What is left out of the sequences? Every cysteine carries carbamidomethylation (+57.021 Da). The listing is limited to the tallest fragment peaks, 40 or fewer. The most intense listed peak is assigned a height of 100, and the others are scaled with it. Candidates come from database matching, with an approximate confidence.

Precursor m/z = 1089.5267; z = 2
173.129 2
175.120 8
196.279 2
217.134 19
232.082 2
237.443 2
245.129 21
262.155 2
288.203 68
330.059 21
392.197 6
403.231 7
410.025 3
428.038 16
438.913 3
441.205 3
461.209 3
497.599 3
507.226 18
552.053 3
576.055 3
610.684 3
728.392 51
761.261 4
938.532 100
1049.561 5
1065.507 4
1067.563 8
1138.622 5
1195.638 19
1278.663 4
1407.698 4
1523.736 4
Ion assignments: y1 +R at 175.12, y2 +I at 288.20, y3 +D at 403.23, y6 +PVE at 728.39, y8 +PL at 938.53, y9 +E at 1067.56, y10 +A at 1138.62, y11 +G at 1195.64, y9-H2O at 1049.56, y12-CH4SO at 1278.66, a2 at 173.13, int. PF-CO at 217.13, int. PF at 245.13, int. PFF at 392.20, int. PFFD at 507.23
Best hit: LSPFFDEM[Oxidation]GAEPLPVEDIR, 90%
Mods: oxidation on M8
Intensity explained: 80%
Bonds covered: 8 of 18
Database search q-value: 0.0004
Neutral mass: 2177.039 Da
Order not shown by the fragments: L1-M8, P12-L13, P14-E16

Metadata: Proteins were digested with trypsin.